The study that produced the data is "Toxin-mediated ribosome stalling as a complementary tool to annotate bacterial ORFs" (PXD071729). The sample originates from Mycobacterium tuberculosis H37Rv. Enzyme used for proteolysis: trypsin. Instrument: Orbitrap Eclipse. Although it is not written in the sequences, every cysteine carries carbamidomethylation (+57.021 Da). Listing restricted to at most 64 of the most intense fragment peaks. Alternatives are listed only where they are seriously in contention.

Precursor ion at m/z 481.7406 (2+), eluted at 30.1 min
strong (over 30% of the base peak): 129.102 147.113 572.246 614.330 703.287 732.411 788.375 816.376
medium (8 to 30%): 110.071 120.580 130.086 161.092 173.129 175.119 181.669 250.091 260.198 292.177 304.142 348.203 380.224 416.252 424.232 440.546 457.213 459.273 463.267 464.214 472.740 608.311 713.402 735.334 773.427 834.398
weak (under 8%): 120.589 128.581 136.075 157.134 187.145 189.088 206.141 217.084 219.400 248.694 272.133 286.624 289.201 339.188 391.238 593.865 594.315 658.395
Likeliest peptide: DRANDMLK (0.99)
Modifications: none
Precursor error: +1.6 ppm
Matched intensity: 49%
Bonds covered: 6 of 7
Source protein: Siderophore exporter MmpL4 (mmpL4, P9WJV3)
Organism: Mycobacterium tuberculosis
Neutral mass: 961.467 Da
Order taken from the database: A3-N4
Ion assignments:
129.10: y1-H2O
130.09: y1-NH3
147.11: y1
260.20: y2
272.13: b2
286.62: b5++
391.24: y3
424.23: y7++
457.21: b4
472.74: p-H2O++
572.25: b5
703.29: b6
788.38: a7
816.38: b7